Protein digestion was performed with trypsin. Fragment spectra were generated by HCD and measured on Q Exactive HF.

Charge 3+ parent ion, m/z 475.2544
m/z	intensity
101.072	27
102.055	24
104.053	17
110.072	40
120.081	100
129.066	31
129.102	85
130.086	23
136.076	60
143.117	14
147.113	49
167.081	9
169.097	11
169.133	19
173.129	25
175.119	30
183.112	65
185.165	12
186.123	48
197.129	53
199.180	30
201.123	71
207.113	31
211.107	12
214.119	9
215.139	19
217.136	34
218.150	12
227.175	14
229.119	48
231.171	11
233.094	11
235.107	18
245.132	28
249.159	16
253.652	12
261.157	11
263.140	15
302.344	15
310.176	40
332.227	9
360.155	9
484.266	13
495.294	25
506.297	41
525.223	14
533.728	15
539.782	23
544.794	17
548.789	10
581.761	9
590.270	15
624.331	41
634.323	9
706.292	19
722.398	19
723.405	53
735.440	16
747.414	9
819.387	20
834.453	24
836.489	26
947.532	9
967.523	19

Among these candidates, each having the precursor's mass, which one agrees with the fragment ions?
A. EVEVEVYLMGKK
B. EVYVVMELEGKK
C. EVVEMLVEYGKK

The peptide is EVVEMLVEYGKK (C). b and y ions that find a matching peak: 5 for A, 4 for B and 10 for C.

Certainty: 99%
Annotation: 102.055: a1; 104.053: Imm-M; 129.102: y1-H2O; 130.086: y1-NH3; 136.076: Imm-Y; 147.113: y1; 201.123: a2; 211.107: b2-H2O; 229.119: b2; 310.176: b3-H2O; 332.227: y3; 484.266: y8++; 495.294: y4; 539.782: y9-H2O++; 548.789: y9++; 624.331: y5; 723.405: y6; 836.489: y7; 967.523: y8